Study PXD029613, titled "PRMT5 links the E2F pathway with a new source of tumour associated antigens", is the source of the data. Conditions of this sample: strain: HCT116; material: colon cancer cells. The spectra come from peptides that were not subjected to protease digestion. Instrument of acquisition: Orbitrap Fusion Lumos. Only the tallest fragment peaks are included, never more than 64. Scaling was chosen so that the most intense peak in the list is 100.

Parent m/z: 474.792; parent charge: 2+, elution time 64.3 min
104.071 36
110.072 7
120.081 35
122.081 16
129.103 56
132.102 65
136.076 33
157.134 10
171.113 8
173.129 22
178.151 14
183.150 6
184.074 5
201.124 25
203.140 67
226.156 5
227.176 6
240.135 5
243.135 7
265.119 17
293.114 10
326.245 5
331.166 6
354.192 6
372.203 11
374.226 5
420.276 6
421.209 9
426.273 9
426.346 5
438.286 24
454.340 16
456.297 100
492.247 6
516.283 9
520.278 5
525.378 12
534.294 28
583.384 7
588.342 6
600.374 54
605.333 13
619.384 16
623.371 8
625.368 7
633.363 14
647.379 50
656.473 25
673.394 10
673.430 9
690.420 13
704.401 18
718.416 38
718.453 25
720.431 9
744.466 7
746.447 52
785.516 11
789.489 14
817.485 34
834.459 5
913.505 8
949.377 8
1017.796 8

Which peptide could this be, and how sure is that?
YEKILVAL, firm

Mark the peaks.
132.102 = y1 +L, 203.140 = y2 +A, 656.473 = y6, 785.516 = y7 +E, 293.114 = b2 +YE, 421.209 = b3 +K, 534.294 = b4 +I, 647.379 = b5 +L, 746.447 = b6 +V, 817.485 = b7 +A, 516.283 = b4-H2O, 265.119 = a2, 619.384 = a5, 718.453 = a6, 789.489 = a7, 326.245 = int(ILV), 454.340 = int(KILV), 136.076 = imm Y

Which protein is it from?
Annexin A1 (ANXA1, P04083), residues 335 to 342.

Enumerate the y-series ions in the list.
y1, y2, y6 and y7.

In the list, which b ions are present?
b2, b3, b4, b5, b6 and b7.

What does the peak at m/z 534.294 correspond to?
The ion at m/z 534.294 is b4, corresponding to the first 4 residues (YEKI), charge 1+.